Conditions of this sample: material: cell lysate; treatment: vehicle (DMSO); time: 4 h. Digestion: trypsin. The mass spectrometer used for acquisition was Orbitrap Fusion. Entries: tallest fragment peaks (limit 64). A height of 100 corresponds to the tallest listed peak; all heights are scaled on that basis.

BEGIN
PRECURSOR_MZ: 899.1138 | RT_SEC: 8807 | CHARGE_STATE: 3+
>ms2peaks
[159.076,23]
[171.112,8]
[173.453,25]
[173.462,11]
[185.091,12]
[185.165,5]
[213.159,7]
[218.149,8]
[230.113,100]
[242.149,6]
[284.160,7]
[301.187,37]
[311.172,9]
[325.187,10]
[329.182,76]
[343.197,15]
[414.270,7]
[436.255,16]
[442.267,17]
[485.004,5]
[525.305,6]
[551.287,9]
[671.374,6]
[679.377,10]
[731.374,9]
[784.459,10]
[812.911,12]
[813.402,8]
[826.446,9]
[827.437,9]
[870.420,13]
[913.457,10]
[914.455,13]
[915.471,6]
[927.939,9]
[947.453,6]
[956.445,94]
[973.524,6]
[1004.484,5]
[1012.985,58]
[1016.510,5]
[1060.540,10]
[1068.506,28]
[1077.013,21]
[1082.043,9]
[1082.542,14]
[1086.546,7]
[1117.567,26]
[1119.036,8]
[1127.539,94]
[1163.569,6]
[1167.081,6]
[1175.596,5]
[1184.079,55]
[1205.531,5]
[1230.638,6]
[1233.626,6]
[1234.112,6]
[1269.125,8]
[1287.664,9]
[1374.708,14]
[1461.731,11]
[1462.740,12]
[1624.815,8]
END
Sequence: SAAVITQLGDDYSSGLGSFFKDAFAK
P(correct): 0.99
Other candidates: n/a
Error: +0.7 ppm; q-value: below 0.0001; Measured neutral mass: 2694.320 Da; Order not shown by the fragments: S1-A2, A23-F24, A25-K26
Peak assignments:
159.076: b2
171.112: internal AV
185.165: internal VI-CO
213.159: internal VI
218.149: y2
230.113: b3
242.149: internal QL
301.187: a4
311.172: b4-H2O
325.187: internal ITQ-H2O
329.182: b4
343.197: internal ITQ
414.270: a5
436.255: y4
442.267: b5
525.305: b6-H2O
551.287: y5
671.374: b7
679.377: y6
731.374: y14^2
784.459: b8
812.911: y15^2
826.446: y7
870.420: y16^2
927.939: y17^2
956.445: y18^2
973.524: y8
1004.484: y19-NH3^2
1012.985: y19^2
1060.540: y9
1068.506: y20-NH3^2
1077.013: y20^2
1117.567: y10
1119.036: y21-NH3^2
1127.539: y21^2
1184.079: y22^2
1230.638: y11
1233.626: y23^2
1269.125: y24^2
1287.664: y12
1374.708: y13
1461.731: y14
1462.740: y14+i
1624.815: y15